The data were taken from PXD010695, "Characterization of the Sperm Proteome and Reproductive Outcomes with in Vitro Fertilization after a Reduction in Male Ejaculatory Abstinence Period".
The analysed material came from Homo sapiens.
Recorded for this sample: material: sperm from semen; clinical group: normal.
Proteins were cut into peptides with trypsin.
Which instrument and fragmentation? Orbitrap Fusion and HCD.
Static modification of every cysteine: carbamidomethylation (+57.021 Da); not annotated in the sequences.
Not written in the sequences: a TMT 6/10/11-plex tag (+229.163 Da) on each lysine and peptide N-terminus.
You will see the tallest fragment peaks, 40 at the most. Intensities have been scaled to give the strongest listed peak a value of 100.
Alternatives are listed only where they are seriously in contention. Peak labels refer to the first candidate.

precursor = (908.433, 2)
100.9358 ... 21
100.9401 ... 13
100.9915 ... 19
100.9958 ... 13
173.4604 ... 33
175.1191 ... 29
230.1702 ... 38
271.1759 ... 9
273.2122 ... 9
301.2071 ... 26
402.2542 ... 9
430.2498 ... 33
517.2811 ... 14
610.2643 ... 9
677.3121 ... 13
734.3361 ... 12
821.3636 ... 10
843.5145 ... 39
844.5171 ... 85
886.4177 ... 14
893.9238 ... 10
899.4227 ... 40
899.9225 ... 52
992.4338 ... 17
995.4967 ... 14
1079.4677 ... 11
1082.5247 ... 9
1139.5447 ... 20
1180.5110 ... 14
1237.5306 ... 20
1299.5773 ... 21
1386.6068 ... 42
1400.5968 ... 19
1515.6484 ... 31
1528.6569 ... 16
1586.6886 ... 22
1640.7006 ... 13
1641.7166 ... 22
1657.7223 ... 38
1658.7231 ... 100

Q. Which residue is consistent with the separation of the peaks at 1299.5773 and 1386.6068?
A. It works out to 87.0295, which fits serine (S) (residue mass 87.0320).

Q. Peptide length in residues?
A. Residue count: 15.

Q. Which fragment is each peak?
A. [(175.1191, "y1"), (230.1702, "tag ion"), (271.1759, "y2-NH3"), (273.2122, "a1"), (301.2071, "b1"), (402.2542, "a2"), (430.2498, "b2"), (517.2811, "b3"), (677.3121, "b4"), (734.3361, "b5"), (821.3636, "b6"), (899.4227, "prec-H2O++"), (899.9225, "prec-NH3++"), (992.4338, "b8"), (995.4967, "y9"), (1079.4677, "b9"), (1082.5247, "y10"), (1139.5447, "y11"), (1180.5110, "b10"), (1237.5306, "b11"), (1299.5773, "y12"), (1386.6068, "y13"), (1400.5968, "b12"), (1515.6484, "y14"), (1528.6569, "b13")]

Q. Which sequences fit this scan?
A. {"AESCGSGNSTGYQIR": "secure"}

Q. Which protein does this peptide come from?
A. ATP-dependent DNA/RNA helicase DHX36 (DHX36, Q9H2U1), residues 281 to 295.

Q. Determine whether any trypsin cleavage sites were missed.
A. Zero.

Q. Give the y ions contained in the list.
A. y1, y9, y10, y11, y12, y13 and y14.

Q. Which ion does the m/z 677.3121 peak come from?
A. The ion observed at m/z 677.3121 is b4. It represents the first 4 residues (AESC), charge 1+.